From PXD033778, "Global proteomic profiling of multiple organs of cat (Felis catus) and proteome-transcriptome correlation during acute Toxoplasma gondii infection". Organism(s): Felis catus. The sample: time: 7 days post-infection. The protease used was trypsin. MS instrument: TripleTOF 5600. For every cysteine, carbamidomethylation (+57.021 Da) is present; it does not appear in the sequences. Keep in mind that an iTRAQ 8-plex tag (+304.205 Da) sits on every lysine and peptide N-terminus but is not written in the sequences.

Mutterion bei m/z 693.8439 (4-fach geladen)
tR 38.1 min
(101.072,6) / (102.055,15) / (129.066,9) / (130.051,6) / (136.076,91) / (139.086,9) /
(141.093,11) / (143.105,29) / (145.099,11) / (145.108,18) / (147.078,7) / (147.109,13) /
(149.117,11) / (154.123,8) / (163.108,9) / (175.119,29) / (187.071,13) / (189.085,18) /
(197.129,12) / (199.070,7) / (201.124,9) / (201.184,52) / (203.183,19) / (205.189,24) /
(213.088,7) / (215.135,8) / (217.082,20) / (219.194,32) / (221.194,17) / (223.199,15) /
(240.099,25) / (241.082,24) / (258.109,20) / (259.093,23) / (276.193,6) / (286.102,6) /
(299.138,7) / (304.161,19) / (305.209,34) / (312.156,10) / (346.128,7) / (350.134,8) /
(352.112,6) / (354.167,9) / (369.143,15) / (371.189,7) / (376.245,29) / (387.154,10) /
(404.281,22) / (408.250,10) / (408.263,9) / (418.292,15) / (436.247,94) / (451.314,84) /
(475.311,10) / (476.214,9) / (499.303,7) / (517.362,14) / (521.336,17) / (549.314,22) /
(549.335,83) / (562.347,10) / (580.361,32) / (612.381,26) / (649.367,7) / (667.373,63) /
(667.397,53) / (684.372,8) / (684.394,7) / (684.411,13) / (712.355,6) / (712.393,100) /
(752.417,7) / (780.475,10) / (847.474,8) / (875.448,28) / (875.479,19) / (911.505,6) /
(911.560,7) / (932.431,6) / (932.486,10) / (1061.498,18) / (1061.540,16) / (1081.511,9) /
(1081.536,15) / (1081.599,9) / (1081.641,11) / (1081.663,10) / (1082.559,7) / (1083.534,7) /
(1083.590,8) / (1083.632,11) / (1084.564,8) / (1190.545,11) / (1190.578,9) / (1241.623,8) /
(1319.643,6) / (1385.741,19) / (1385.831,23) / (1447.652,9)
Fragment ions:
101.072,imm(Q)
102.055,imm(E)
136.076,imm(Y)
350.134,int(YGE)
408.263,a(1)
436.247,b(1)
451.314,y(1)
521.336,a(2)
549.335,b(2)
562.347,y(2)-H2O
580.361,y(2)
667.397,y(3)
684.411,a(3)
712.393,b(3)
780.475,y(4)
847.474,a(4)
875.479,b(4)
932.486,b(5)
1061.540,b(6)
1190.578,b(7)
1447.652,b(9)
Likeliest peptide: MLYYGEEQELSSEEISEK (prob. 99%)
Molecular formula: C107[13C]14H190N26[15N]2O43S | Calculated mass: 2771.3673 Da | Precursor mass error: -7.5 ppm | Intensity explained: 38% | Backbone bonds with an ion: 12 of 17 | Protein: Laminin subunit alpha 4 (LAMA4, A0ABI7VX17) | Position in protein: 484-501 | Organism: Felis catus | Observed mass: 2771.346 Da